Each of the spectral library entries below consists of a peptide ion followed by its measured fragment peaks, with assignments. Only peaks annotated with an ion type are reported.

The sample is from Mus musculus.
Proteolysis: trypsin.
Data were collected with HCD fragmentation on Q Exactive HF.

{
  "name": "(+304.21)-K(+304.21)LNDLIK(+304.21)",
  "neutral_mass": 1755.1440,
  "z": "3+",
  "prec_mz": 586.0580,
  "peaks": {"305.215": [277, "intact tag"], "343.162": [100, "internal LND"], "369.263": [203, "b1 2+"], "425.805": [33, "b2 2+"], "451.321": [766, "y1"], "482.827": [72, "b3 2+"], "540.341": [1000, "b4 2+"], "564.406": [305, "y2"], "596.883": [411, "b5 2+"], "653.426": [157, "b6 2+"], "677.491": [446, "y3"], "737.521": [91, "b1"], "792.518": [198, "y4"], "906.561": [212, "y5"], "964.647": [29, "b3"], "1019.647": [259, "y6"], "1079.677": [235, "b4"], "1192.759": [79, "b5"], "1305.835": [34, "b6"]}
}
Match confidence: 0.99

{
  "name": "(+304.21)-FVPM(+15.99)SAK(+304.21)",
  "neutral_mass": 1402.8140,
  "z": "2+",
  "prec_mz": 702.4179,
  "peaks": {"305.215": [218, "intact tag"], "424.288": [371, "a1"], "451.321": [318, "y1"], "452.284": [862, "b1"], "522.359": [100, "y2"], "523.358": [281, "a2"], "551.353": [714, "b2"], "609.391": [212, "y3"], "670.418": [385, "precursor-CH4SO 2+"], "692.432": [61, "y4-CH4SO"], "789.483": [1000, "y5-CH4SO"], "853.479": [184, "y5"], "888.550": [236, "y6-CH4SO"]}
}
Match confidence: 0.95